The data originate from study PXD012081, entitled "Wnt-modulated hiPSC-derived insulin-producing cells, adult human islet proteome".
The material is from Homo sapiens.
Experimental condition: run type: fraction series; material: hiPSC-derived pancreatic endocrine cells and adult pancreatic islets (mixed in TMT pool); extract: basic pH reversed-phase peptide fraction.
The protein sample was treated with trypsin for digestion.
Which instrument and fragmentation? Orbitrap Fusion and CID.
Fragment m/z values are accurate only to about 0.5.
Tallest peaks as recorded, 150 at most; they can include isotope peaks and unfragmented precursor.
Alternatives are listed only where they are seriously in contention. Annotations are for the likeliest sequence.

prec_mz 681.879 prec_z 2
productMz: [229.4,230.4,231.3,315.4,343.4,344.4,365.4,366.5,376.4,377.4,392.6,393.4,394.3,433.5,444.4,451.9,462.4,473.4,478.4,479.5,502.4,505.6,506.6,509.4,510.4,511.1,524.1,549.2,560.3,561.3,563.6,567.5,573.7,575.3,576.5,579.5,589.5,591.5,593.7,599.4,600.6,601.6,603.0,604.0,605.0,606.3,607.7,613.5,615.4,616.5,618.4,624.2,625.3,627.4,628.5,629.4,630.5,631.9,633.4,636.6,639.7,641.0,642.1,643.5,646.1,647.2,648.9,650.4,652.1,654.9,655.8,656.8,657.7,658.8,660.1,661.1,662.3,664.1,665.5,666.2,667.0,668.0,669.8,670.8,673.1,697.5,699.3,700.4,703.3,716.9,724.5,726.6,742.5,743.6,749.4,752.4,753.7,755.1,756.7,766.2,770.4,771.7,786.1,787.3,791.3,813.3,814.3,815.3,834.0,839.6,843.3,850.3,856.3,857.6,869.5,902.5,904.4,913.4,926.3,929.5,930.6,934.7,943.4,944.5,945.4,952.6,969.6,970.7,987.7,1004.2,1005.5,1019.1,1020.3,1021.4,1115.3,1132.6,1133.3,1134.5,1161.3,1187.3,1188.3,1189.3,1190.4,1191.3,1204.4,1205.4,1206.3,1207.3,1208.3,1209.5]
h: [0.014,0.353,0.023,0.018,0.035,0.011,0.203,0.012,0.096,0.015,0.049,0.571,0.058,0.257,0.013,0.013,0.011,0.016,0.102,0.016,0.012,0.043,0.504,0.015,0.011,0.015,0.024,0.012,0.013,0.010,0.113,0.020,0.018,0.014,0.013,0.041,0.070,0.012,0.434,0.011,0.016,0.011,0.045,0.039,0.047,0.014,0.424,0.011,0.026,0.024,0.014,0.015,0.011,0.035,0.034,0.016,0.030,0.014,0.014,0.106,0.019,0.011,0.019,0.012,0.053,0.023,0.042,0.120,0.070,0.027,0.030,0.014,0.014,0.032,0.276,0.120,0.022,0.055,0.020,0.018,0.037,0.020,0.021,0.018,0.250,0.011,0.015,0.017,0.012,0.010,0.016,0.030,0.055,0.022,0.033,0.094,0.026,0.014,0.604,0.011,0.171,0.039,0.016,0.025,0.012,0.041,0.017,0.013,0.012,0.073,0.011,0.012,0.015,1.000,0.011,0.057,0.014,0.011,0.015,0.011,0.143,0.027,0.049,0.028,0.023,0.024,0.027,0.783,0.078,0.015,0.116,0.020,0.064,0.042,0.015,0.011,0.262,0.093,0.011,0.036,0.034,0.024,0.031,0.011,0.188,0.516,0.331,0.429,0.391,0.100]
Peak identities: {"376.4": "y1", "433.5": "y2", "593.7": "y3", "756.7": "y4", "857.6": "y5", "970.7": "y6", "393.4": "b1", "506.6": "b2", "607.7": "b3", "770.4": "b4", "930.6": "b5", "987.7": "b6", "839.6": "y5-H2O", "952.6": "y6-H2O", "589.5": "b3-H2O", "969.6": "b6-H2O", "365.4": "a1", "478.4": "a2", "579.5": "a3", "673.1": "precursor-H2O^2", "377.4": "y1+i", "394.3": "b1+i"}
Best match: [TMT6plex]-YLTYC[Carbamidomethyl]GK[TMT6plex]
Conf.: firm
Theoretical neutral mass: 1361.7419 Da; Cleavages seen: 6 of 6; Organism: Homo sapiens; Neutral mass: 1361.743 Da; Residues whose order the peaks leave open: none